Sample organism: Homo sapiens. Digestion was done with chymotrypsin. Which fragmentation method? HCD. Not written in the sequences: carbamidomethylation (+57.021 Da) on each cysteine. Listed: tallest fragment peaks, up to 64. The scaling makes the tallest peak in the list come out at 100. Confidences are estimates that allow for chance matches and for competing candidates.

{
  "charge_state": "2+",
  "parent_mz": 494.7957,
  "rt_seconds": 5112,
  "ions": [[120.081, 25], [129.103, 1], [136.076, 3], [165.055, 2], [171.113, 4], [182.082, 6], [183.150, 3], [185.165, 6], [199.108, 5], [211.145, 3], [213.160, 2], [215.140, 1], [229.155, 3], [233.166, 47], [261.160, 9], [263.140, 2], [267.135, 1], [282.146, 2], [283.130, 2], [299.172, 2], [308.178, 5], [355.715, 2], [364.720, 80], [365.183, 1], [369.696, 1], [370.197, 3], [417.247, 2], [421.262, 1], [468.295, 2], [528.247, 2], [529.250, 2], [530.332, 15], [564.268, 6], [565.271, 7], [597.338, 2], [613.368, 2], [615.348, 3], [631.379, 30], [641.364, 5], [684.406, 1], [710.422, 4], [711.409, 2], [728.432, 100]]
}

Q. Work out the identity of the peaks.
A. 233.166 -> a2; 631.379 -> y5; 120.081 -> immonium F; 530.332 -> y4; 261.160 -> b2; 199.108 -> internal PT; 171.113 -> internal PT-CO; 211.145 -> internal LP; 183.150 -> internal LP-CO; 417.247 -> y3; 597.338 -> internal PTLRE; 468.295 -> internal PTLR; 613.368 -> y5-H2O; 421.262 -> y7(2+); 215.140 -> internal TL

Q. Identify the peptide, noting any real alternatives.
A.
- FLPTLREL (0.99)

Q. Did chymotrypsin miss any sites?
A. Yes: after F1 and L5 (2 in all).

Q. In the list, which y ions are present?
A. y3, y4, y5 and y7.

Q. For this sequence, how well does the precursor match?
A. Calc. m/z 494.7949, error +1.5 ppm.